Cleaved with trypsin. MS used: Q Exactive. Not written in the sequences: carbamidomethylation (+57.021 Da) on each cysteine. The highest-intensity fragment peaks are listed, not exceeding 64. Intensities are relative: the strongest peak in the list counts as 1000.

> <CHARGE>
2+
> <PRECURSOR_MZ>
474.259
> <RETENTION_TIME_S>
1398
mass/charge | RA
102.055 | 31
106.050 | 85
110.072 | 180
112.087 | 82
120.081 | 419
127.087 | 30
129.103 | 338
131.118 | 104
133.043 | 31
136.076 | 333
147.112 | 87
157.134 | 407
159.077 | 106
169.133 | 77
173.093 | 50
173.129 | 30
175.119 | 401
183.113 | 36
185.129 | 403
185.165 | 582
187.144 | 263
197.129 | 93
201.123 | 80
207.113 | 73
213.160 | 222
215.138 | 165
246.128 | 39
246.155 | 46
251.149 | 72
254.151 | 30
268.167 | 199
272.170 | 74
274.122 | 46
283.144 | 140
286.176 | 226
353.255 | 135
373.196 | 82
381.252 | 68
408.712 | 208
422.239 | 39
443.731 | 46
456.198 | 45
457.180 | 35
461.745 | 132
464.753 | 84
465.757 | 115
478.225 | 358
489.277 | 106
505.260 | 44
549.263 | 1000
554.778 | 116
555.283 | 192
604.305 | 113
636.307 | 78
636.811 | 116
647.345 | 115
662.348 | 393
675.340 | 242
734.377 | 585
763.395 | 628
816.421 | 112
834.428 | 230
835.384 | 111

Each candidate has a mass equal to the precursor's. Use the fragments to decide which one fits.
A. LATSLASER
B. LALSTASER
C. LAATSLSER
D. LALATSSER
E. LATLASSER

E, peptide LATLASSER.

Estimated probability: 90%
Explained peaks:
549.26 → y5
763.40 → y7
157.13 → a2
185.13 → b2
175.12 → y1
662.35 → y6
478.23 → y4
187.14 → internal-TL-CO
834.43 → y8
286.18 → b3
408.71 → y8-H2O^2
268.17 → b3-H2O
215.14 → internal-TL
816.42 → y8-H2O
159.08 → internal-AS
197.13 → internal-TL-H2O
373.20 → y7-H2O^2
112.09 → imm R-NH3
381.25 → b4-H2O
173.09 → internal-AT
102.06 → imm E